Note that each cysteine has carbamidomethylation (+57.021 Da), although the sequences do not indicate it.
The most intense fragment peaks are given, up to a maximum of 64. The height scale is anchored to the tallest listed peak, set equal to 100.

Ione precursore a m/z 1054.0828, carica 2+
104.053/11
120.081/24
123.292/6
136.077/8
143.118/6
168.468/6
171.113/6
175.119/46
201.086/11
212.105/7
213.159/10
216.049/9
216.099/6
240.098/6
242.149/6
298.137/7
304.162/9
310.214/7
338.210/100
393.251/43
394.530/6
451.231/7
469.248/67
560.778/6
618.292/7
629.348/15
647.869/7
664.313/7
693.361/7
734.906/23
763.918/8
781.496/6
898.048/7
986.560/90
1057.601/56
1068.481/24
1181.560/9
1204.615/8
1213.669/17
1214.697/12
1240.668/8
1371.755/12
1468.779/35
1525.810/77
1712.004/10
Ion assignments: 104.053 [imm. M], 120.081 [imm. F], 143.118 [int IG-CO], 171.113 [int IG], 175.119 [y1], 212.105 [int GPG], 216.099 [int GTG], 310.214 [a3], 338.210 [b3], 451.231 [b4-H2O], 469.248 [b4], 629.348 [y5], 734.906 [y14^2], 986.560 [y8], 1057.601 [y9], 1213.669 [y11], 1371.755 [y13], 1468.779 [y14], 1525.810 [y15]
Call: (pyro)-QIIMIGPGTGVAPFIGFLHR
Probability correct: 0.99
Mods: cyclisation to pyroglutamate on the N-terminus
Molecular formula: C100H155N25O23S
Monoisotopic mass: 2106.1448 Da
Precursor mass error: +2.9 ppm
Backbone bonds with an ion: 10 of 19
Protein match: NADPH--hemoprotein reductase (Q7Z270)
Residues: 484-503
Species: Trypanosoma brucei
Measured neutral mass: 2106.151 Da
Order not shown by the fragments: Q1-I3, G8-T9, G10-V11, P13-I15, G16-H19

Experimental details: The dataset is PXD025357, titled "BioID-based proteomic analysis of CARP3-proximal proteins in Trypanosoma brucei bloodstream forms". The sample was sourced from Trypanosoma brucei. Digested with trypsin. For these measurements the instrument was Q Exactive. Fragment m/z values are singly charged equivalents where a charge could be assigned, and as recorded otherwise.